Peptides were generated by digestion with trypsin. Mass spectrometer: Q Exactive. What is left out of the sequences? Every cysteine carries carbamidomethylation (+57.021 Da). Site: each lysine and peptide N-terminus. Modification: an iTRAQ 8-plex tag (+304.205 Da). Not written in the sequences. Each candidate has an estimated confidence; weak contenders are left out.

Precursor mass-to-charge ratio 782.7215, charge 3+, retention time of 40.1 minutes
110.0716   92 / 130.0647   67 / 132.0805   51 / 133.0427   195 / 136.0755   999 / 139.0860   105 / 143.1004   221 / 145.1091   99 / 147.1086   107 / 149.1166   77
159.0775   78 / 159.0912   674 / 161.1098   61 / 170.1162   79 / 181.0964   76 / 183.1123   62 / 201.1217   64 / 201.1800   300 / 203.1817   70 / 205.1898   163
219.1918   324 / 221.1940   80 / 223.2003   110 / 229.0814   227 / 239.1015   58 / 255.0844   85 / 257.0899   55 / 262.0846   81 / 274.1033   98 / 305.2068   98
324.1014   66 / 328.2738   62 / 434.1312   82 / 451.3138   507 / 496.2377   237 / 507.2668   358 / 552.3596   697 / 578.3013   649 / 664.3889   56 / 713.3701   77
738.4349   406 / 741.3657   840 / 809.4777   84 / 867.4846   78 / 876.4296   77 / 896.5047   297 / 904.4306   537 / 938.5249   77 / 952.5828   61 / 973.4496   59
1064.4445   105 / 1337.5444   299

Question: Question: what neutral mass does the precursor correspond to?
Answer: Taking the proton mass 1.00728 off the m/z and then multiplying by 3 gives 2345.143 Da.

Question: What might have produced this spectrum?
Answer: SDAYYCTGDVTAWTK
Confidence in the match: 0.99
Next best: none

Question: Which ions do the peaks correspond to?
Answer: 133.0427 = immonium C(cam), 136.0755 = immonium Y, 159.0912 = immonium W, 183.1123 = VT-H2O internal, 201.1217 = VT internal, 262.0846 = CT internal, 274.1033 = TGD internal, 434.1312 = CTGD internal, 451.3138 = y1, 507.2668 = b2, 552.3596 = y2, 578.3013 = b3, 713.3701 = a4, 738.4349 = y3, 741.3657 = b4, 809.4777 = y4, 876.4296 = a5, 904.4306 = b5, 1064.4445 = b6, 1337.5444 = b9

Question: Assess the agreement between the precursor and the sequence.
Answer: Calculated m/z 782.7226 implies an error of -1.4 ppm.